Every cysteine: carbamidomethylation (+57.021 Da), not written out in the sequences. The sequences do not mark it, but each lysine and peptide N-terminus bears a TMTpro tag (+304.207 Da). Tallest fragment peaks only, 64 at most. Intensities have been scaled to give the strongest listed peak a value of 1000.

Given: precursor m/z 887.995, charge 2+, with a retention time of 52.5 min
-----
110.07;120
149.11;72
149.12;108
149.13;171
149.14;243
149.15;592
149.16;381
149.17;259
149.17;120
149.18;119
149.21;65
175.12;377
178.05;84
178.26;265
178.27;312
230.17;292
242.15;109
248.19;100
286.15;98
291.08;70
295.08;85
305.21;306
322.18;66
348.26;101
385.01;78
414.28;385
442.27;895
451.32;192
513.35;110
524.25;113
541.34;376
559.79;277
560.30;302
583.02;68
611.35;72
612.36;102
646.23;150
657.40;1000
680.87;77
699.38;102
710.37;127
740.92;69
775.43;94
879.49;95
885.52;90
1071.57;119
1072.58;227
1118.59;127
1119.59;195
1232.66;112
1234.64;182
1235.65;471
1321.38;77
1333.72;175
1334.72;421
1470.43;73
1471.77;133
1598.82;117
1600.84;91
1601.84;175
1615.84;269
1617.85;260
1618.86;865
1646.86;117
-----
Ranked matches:
1) HVYGELDLQIQR | very high, 99%
PTMs: only the fixed ones | Formula: C73[13C]7H128N20[15N]2O23 | Monoisotopic mass: 1773.9698 Da | Backbone bonds with an ion: 5 of 11 | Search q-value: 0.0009 | Protein: Coagulation factor XIII A chain (F13a1, Q8BH61) | Protein's organism: Mus musculus | Order not fixed by the main ion series: Y3-E5, L6-D7, L8-Q11
Peak identities:
175.12,y1
657.40,y5
885.52,y7
1234.64,y10
1333.72,y11
442.27,b1
541.34,b2
1118.59,b7
559.79,b7++
286.15,y2-NH3
414.28,a1
513.35,a2
110.07,immonium H
305.21,cleaved tag
560.30,b7++ 13C

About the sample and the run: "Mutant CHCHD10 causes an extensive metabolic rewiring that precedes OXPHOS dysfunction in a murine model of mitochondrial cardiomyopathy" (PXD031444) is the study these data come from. Sample organism: Mus musculus. Sample details: material: heart. Enzyme: trypsin. Spectra were acquired by HCD fragmentation; the instrument was Orbitrap Fusion Lumos.